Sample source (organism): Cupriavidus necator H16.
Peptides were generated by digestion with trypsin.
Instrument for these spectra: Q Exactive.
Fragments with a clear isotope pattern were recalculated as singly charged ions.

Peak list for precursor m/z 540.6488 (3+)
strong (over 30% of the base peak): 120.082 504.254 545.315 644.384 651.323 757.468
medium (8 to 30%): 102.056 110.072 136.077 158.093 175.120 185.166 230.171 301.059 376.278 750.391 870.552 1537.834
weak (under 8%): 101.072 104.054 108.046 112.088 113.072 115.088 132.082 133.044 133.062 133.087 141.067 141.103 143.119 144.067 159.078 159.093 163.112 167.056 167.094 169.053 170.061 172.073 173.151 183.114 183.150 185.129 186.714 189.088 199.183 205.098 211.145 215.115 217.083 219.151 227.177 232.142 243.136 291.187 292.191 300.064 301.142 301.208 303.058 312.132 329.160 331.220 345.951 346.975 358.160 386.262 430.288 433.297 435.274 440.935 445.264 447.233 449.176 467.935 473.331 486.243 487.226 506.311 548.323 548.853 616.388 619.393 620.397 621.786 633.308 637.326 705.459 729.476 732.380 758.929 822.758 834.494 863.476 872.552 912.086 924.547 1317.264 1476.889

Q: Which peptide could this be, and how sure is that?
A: [TMT6plex]-TVDVLLVFGTNGR
Reliability: 99%

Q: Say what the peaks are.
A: 112.088 -> immonium R-NH3 | 120.082 -> immonium F | 141.067 -> internal GT-H2O | 158.093 -> y1-NH3 | 159.078 -> internal GT | 172.073 -> internal NG | 175.120 -> y1 | 199.183 -> internal LL-CO | 205.098 -> internal FG | 215.115 -> y2-NH3 | 227.177 -> internal LL | 230.171 -> cleaved tag | 232.142 -> y2 | 329.160 -> y3-NH3 | 331.220 -> b1 | 430.288 -> b2 | 447.233 -> y4 | 486.243 -> y5-H2O | 487.226 -> y5-NH3 | 504.254 -> y5 | 545.315 -> b3 | 616.388 -> a4 | 633.308 -> y6-H2O | 644.384 -> b4 | 651.323 -> y6 | 729.476 -> a5 | 732.380 -> y7-H2O | 750.391 -> y7 | 757.468 -> b5 | 863.476 -> y8 | 870.552 -> b6